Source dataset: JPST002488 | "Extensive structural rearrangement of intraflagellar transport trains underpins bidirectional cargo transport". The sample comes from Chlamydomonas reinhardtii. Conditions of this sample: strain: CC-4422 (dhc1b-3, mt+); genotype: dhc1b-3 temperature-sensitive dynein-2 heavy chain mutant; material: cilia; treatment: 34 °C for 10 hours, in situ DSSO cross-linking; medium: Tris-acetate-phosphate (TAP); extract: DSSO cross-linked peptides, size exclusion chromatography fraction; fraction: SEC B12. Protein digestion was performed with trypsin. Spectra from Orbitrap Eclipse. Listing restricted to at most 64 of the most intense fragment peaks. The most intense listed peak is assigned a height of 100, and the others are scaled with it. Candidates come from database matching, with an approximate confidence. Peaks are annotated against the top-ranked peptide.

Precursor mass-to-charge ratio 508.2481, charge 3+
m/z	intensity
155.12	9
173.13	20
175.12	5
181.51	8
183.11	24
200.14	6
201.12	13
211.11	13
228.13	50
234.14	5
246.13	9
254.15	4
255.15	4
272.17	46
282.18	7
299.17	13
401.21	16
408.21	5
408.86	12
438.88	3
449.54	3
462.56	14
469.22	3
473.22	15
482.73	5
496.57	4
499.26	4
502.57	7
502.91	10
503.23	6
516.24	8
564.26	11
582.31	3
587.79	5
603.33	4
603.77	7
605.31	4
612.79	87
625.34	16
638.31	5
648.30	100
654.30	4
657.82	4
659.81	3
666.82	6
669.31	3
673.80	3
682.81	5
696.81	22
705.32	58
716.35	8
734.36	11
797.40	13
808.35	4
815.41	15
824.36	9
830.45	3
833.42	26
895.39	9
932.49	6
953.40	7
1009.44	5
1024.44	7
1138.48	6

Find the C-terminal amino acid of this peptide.
It is arginine (R).

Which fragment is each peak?
* 175.12 = y_1
* 272.17 = y_2
* 401.21 = y_3
* 516.24 = y_4
* 808.35 = y_6
* 482.73 = y_7^2+
* 564.26 = y_8^2+
* 612.79 = y_9^2+
* 408.86 = y_9^3+
* 648.30 = y_10^2+
* 705.32 = y_11^2+
* 228.13 = b_2
* 299.17 = b_3
* 255.15 = y_2-NH3
* 696.81 = y_11-NH3^2+
* 211.11 = b_2-NH3
* 200.14 = a_2
* 502.57 = p-NH3^3+
* 824.36 = int(PYRYED)
* 502.91 = p-NH3^3+ isotope

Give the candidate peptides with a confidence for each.
LNAPYRYEDEPR
Certainty: 99%